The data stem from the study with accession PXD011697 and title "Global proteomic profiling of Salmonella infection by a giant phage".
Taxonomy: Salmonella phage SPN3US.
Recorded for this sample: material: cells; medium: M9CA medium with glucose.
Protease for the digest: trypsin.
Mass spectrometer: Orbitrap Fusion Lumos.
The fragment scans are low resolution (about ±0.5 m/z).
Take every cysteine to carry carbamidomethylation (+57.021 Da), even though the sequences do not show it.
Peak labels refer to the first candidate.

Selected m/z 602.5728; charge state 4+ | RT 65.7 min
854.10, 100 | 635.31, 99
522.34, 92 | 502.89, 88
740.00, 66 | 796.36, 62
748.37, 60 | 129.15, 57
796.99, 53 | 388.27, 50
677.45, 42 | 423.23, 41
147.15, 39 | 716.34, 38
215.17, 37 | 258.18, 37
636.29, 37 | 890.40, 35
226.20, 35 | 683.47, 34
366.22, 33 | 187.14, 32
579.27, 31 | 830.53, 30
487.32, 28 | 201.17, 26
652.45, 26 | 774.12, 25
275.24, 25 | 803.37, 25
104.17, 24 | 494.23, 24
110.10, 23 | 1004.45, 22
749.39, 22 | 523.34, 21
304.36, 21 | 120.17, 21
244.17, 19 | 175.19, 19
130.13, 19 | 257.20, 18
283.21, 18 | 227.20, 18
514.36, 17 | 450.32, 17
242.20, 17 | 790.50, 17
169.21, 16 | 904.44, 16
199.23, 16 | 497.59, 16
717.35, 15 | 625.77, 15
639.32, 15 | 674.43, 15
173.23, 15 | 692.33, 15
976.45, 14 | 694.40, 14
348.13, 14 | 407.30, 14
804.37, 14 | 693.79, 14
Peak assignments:
104.17	immonium M
110.10	immonium H
129.15	y1-H2O
147.15	y1
201.17	a2
244.17	y4++
257.20	y2-H2O
275.24	y2
348.13	b3-H2O
366.22	b3
388.27	y3
423.23	b4
487.32	y4
494.23	a5
522.34	b5
523.34	b5 M+1
635.31	b6
636.29	b6 M+1
652.45	y12++
693.79	b13++
716.34	y6 or y13++
748.37	b7
749.39	b7 M+1
774.12	y14++
803.37	y7
804.37	y7 M+1
830.53	y15++
890.40	y8
976.45	b9
1004.45	y9-NH3
Leading candidate: DIHGVLLLDKPQGMSSNDVLQK (prob. 99%)
Molecular formula: C104H175N29O34S; Precursor error: +1.8 ppm; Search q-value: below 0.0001; Observed mass: 2406.262 Da